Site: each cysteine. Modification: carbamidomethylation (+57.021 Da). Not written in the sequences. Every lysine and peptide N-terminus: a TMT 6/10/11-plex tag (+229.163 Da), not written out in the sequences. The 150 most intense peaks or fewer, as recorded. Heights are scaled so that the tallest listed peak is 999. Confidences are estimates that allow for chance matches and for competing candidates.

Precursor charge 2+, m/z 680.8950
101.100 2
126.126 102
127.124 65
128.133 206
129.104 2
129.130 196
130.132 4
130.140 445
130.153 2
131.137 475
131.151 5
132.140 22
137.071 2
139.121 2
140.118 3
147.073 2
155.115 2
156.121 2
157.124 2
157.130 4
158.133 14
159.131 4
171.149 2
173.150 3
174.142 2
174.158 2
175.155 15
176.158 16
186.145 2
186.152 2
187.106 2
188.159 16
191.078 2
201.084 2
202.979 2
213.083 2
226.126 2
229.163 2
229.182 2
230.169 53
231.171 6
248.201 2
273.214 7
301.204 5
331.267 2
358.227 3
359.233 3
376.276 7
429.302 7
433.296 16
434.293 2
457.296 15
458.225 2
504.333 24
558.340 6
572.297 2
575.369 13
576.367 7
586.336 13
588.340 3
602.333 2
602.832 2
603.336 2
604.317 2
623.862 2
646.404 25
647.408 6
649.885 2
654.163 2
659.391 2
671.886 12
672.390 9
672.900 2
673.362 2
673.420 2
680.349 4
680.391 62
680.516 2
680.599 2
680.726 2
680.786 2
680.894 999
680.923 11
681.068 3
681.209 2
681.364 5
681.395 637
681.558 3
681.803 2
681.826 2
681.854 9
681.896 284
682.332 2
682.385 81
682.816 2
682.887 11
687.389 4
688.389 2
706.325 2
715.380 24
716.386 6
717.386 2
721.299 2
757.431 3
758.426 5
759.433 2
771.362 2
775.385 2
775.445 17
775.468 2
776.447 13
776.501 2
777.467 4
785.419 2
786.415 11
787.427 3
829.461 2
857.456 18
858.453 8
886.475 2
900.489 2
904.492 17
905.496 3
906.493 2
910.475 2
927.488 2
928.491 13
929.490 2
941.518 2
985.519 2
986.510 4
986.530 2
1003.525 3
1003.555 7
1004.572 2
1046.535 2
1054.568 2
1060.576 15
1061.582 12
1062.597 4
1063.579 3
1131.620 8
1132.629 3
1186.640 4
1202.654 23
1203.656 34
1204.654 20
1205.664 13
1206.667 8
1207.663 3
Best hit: AGVEEAAAGK
Est. probability: 0.99
Calculated mass: 1359.7764 Da
Share of listed intensity explained: 67%
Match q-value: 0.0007
Residues the ladder does not order: none
Fragment ions:
126.126: tag reporter
127.124: tag reporter
128.133: tag reporter
129.130: tag reporter
130.132: tag reporter
130.140: tag reporter
131.137: tag reporter
131.151: tag reporter
132.140: tag reporter M+1
201.084: internal EA
230.169: intact tag
231.171: intact tag M+1
273.214: a1
301.204: b1
358.227: b2
376.276: y1
429.302: a3
433.296: y2
457.296: b3
504.333: y3
558.340: y4-NH3
575.369: y4
576.367: y4 M+1
586.336: b4
646.404: y5
647.408: y5 M+1
671.886: p-H2O²⁺
672.390: p-H2O²⁺ M+1
680.894: p²⁺
687.389: a5
688.389: a5 M+1
715.380: b5
716.386: b5 M+1
717.386: b5 M+2
757.431: y6-H2O
758.426: y6-NH3
759.433: y6-NH3 M+1
775.445: y6
776.447: y6 M+1
786.415: b6
829.461: a7
857.456: b7
858.453: b7 M+1
886.475: y7-H2O
900.489: a8
904.492: y7
905.496: y7 M+1
906.493: y7 M+2
910.475: b8-H2O
928.491: b8
929.490: b8 M+1
985.519: b9
986.530: y8-NH3
1003.555: y8
1060.576: y9
1061.582: y9 M+1

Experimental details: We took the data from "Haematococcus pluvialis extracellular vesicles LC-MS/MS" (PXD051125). Experimental condition: organism: Haematococcus pluvialis; material: extracellular vesicles from culture medium; treatment: high light (350 µmol/m2/s) and sodium acetate (45 mM) stress; extract: exosome protein extraction kit, tryptic peptides; method: TMT labelling, HPLC fractionation, LC-MS/MS. Protein cleavage by trypsin.